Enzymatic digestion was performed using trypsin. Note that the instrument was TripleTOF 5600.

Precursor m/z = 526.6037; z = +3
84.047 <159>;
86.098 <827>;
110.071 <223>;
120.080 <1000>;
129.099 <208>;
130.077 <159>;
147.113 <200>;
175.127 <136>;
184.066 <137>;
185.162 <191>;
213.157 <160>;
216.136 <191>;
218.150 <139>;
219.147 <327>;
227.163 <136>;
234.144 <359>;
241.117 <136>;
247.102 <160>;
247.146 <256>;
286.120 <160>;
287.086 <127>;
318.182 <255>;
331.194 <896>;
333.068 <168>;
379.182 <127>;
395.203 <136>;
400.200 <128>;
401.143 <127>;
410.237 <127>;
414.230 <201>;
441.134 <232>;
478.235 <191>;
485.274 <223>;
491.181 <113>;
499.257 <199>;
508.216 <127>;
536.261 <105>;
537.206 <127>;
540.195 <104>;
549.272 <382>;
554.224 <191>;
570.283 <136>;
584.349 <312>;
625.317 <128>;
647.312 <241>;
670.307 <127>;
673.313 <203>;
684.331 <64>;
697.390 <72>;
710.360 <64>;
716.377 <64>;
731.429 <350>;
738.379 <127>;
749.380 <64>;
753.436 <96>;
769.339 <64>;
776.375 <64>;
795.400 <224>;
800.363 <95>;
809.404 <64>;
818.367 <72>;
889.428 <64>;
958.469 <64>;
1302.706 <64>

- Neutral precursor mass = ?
  It is 1576.789 Da, since (m/z − 1.00728) × 3 gives that value.

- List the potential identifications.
  * VIDGNNGLFVAM[Oxidation]PSK (99%)

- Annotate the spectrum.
  147.113 y1 | 234.144 y2 | 331.194 y3 | 478.235 y4 | 549.272 y5 | 795.400 y7 | 213.157 b2 | 499.257 b5 | 670.307 b7 | 216.136 y2-H2O | 414.230 y4-CH4SO | 185.162 a2 | 318.182 GLF internal | 401.143 DGNN internal | 86.098 L/I immonium | 120.080 F immonium

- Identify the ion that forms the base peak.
  The ion at m/z 120.080 is F immonium, corresponding to the immonium ion of phenylalanine.

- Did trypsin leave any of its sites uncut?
  None.